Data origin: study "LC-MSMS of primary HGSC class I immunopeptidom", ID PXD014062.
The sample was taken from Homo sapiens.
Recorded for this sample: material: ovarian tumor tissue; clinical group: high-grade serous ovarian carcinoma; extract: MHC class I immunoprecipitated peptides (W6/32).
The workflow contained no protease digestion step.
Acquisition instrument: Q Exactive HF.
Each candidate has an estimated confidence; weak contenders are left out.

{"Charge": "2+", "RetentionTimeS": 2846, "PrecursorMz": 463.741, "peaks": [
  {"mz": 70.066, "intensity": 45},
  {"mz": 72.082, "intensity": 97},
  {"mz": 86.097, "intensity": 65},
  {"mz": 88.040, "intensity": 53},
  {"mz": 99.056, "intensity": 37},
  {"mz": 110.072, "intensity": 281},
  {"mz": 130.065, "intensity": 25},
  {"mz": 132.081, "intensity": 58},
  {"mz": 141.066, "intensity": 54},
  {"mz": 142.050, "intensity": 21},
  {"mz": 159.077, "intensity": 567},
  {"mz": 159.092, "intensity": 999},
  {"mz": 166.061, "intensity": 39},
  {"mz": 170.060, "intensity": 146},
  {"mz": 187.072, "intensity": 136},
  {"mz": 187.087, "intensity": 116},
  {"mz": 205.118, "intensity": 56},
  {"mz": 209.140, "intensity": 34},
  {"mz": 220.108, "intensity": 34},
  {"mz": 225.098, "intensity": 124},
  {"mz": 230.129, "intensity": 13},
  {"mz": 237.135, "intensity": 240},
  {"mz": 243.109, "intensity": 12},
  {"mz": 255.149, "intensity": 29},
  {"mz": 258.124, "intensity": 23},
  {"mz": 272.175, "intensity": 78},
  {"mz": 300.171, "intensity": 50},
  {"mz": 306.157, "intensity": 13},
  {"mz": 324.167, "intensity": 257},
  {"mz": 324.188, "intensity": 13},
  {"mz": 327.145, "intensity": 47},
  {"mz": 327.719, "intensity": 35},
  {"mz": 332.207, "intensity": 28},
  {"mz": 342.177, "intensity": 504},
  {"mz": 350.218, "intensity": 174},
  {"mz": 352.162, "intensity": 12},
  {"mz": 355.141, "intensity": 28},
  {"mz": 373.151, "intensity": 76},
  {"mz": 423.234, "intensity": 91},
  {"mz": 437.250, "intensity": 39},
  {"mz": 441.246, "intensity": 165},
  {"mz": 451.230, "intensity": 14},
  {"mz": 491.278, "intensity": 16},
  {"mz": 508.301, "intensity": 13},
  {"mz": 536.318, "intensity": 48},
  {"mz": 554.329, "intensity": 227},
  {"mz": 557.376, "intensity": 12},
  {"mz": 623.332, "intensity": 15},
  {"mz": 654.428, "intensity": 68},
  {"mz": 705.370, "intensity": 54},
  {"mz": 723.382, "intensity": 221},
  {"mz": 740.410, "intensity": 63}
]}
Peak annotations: {"72.082": "V immonium", "86.097": "L/I immonium", "88.040": "a1", "110.072": "H immonium", "159.077": "a2", "159.092": "W immonium", "187.072": "b2", "205.118": "y2", "209.140": "int. VH-CO", "225.098": "int. HS", "230.129": "int. AW-CO", "237.135": "int. VH", "258.124": "int. AW", "272.175": "int. WL-CO", "300.171": "int. WL", "324.167": "y3-H2O", "342.177": "y3", "350.218": "int. LVH", "355.141": "b3-H2O", "373.151": "b3", "423.234": "y4-H2O", "437.250": "int. LVHS", "441.246": "y4", "536.318": "y5-H2O", "554.329": "y5", "740.410": "y6"}
Sequence: DAWLVHSV
Estimated confidence: 99%
Runners-up: n/a
Mods: none | Formula: C43H63N11O12 | Monoisotopic mass: 925.4658 Da | Intensity explained: 79% | Bond coverage: 5 of 7 | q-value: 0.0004 | Protein match: Nuclear factor erythroid 2-related factor 3 (NFE2L3, Q9Y4A8) | Taxon: Homo sapiens | Measured neutral mass: 925.467 Da | Order taken from the database: D1-A2, S7-V8